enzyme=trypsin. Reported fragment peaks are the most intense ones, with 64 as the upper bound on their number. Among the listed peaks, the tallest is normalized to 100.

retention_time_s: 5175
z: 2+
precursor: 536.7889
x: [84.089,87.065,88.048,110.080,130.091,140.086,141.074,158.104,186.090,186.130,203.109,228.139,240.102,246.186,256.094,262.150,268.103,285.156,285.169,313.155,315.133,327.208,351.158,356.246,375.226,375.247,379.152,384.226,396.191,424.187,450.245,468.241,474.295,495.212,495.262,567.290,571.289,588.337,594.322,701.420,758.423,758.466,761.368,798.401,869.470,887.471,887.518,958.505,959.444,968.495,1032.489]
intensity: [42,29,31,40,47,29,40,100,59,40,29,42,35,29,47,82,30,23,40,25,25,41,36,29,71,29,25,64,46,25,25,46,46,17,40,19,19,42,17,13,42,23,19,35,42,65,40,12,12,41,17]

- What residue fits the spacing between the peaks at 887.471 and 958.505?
  The gap comes to 71.034. The residue that fits is alanine (A), residue mass 71.037.

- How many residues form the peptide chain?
  10 residues in total.

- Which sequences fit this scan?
  NAEGLNVLDK
Conf.: 99%

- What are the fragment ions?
  375.226 = y_3, 474.295 = y_4, 588.337 = y_5, 701.420 = y_6, 887.471 = y_8, 958.505 = y_9, 186.090 = b_2, 315.133 = b_3, 869.470 = y_8-18, 285.156 = internal GLN, 384.226 = internal GLNV